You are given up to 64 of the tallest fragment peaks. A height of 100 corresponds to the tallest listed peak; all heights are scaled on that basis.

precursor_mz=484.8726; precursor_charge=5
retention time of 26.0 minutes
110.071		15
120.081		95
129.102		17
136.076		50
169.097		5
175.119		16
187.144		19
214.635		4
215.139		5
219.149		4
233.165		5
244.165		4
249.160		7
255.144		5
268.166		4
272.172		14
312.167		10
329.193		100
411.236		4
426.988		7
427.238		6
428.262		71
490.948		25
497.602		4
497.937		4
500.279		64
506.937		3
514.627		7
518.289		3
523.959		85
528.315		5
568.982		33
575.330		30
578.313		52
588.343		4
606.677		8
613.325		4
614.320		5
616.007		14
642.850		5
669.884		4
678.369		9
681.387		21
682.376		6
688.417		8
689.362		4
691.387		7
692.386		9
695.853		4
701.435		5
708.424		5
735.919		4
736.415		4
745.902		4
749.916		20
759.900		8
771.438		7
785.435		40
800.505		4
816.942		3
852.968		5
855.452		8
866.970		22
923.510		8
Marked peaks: [(175.119, "y1"), (272.172, "y2"), (329.193, "y3"), (428.262, "y4"), (214.635, "y4^2"), (575.330, "y5"), (688.417, "y6"), (215.139, "b2"), (528.315, "b5"), (681.387, "b12^2"), (749.916, "b13^2"), (500.279, "b13^3"), (785.435, "b14^2"), (523.959, "b14^3"), (866.970, "b15^2"), (578.313, "b15^3"), (923.510, "b16^2"), (616.007, "b16^3"), (255.144, "y2-NH3"), (312.167, "y3-NH3"), (411.236, "y4-NH3"), (187.144, "a2"), (110.071, "Imm-H"), (120.081, "Imm-F"), (136.076, "Imm-Y")]
Assignment: TLKNAIEHNRLAHAYLFVGPR
Confidence: 99%
Elemental formula: C110H174N34O28
Calculated monoisotopic mass: 2419.3237 Da
Mass error: +1.2 ppm
Intensity explained: 75%
Bond coverage: 11 of 20
Source protein: DNA polymerase III subunit gamma/tau (dnaX, B2URG8)
Species: Akkermansia muciniphila
Precursor neutral mass: 2419.327 Da
Stretches of unproven order: T1-L2, K3-A5, I6-A12

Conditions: Organism: Akkermansia muciniphila ATCC BAA-835. Experimental condition: strain: MucT (ATCC BAA-835); material: cells; medium: basal medium; treatment: vehicle control; time: 21 h. Proteolysis was carried out with trypsin. The measurements used Orbitrap Exploris 480 as the mass spectrometer and HCD for fragmentation.